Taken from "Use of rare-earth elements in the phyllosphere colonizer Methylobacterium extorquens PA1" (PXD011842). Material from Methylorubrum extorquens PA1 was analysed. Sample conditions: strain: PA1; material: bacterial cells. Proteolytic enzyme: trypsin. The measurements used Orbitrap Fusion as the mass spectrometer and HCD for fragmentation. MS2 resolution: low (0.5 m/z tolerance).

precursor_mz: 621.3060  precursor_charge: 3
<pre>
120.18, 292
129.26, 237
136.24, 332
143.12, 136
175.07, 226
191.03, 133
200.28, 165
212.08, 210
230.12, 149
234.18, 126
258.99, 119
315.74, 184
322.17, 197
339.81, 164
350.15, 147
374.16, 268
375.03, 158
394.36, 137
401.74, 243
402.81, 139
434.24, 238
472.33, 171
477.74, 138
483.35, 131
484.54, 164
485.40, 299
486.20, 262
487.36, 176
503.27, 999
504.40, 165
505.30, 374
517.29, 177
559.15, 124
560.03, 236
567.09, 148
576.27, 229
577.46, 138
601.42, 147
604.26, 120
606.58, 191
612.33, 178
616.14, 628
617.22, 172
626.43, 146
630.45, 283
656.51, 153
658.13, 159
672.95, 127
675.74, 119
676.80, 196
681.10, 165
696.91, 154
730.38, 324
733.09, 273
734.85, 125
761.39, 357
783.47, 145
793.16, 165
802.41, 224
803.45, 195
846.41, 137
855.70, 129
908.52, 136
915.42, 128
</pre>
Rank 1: MFTHIMIGSNNLEQAR
Estimated probability: 0.99
Other contenders: none
PTMs: none | Monoisotopic mass: 1860.8975 Da | Share of listed intensity explained: 25% | Bonds covered: 7 of 15 | Order taken from the database: M1-H4, I7-N10, N11-L12, Q14-A15
Peak identities: 503.27 (y4); 761.39 (b6); 730.38 (y6); 120.18 (imm. F); 374.16 (y3); 175.07 (y1); 315.74 (b5 2+); 612.33 (b5-H2O); 517.29 (b4); 504.40 (y4 13C); 846.41 (a7)